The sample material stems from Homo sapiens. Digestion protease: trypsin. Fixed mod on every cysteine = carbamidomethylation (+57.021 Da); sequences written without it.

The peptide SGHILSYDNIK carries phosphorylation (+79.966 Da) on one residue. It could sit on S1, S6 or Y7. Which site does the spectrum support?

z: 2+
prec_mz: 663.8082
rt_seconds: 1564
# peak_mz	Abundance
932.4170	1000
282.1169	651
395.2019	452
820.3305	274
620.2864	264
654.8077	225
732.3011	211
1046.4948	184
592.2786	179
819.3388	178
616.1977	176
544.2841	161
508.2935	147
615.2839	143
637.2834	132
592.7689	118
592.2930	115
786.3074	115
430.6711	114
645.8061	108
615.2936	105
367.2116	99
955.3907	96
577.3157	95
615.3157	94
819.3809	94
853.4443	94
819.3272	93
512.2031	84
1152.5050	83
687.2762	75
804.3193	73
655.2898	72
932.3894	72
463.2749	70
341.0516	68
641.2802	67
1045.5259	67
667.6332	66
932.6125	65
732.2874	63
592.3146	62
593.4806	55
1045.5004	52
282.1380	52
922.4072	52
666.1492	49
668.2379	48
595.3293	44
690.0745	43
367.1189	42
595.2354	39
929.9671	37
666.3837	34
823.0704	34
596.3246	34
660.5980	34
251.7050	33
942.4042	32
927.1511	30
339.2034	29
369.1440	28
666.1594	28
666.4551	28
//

Agreement with b6 at 595.3293 and y5 at 732.3011 is found for Y7 but not for S6. With the modification on Y7 there is a fit to b3 at 282.1169, b4 at 395.2019 and y7 at 932.4170; with it on S1 there is not. SGHILSY(+79.97)DNIK, with Y7 as the site.

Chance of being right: 99%
Peak identities: 282.1169 -> b3; 367.2116 -> a4; 395.2019 -> b4; 508.2935 -> b5; 577.3157 -> b6-H2O; 595.3293 -> b6; 620.2864 -> y10++; 654.8077 -> precursor-H2O++; 655.2898 -> precursor-NH3++; 732.3011 -> y5; 819.3272 -> y6; 820.3305 -> b7-H2O; 932.4170 -> y7; 1045.5004 -> y8